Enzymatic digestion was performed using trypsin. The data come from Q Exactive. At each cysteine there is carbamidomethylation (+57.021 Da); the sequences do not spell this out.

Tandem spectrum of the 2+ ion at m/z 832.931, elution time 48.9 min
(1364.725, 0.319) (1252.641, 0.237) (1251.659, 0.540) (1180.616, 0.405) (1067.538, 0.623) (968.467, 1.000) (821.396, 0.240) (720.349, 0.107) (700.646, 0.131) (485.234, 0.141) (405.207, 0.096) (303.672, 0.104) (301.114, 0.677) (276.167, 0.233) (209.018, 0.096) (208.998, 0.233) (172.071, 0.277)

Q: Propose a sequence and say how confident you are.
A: NGEIALVFTTVDETR, probability 99%

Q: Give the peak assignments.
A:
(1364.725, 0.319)[y12] (1252.641, 0.237)[n/a] (1251.659, 0.540)[y11] (1180.616, 0.405)[y10] (1067.538, 0.623)[y9] (968.467, 1.000)[y8] (821.396, 0.240)[y7] (720.349, 0.107)[y6] (700.646, 0.131)[n/a] (485.234, 0.141)[b5] (405.207, 0.096)[y3] (303.672, 0.104)[n/a] (301.114, 0.677)[b3] (276.167, 0.233)[y2] (209.018, 0.096)[n/a] (208.998, 0.233)[n/a] (172.071, 0.277)[b2]